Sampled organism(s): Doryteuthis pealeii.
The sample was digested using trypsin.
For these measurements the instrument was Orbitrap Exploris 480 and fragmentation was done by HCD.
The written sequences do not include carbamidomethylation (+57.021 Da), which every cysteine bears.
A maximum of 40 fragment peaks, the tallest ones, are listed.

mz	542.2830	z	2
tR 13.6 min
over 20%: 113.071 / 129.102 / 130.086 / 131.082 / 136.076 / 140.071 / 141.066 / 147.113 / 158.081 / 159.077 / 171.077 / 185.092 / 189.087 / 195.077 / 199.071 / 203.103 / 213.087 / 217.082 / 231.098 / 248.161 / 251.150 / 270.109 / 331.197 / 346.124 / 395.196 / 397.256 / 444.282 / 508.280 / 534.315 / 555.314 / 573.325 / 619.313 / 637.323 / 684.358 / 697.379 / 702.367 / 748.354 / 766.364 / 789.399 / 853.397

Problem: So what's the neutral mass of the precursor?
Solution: Multiplying (m/z − 1.00728) by 2 gives a neutral mass of 1082.551 Da.

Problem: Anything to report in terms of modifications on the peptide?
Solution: No, none.

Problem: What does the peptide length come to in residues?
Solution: It has 9 residues.

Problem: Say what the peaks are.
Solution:
y1	147.113
y1-H2O	129.102
b2-H2O	141.066
y3	397.256
b3-H2O	270.109
a2	131.082
y1-NH3	130.086
b2	159.077
y5	697.379
y4	534.315
imm. Y	136.076

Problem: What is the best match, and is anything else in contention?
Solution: GTEVYHHLK
Estimated probability: 99%

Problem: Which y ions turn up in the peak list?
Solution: y1, y3, y4 and y5.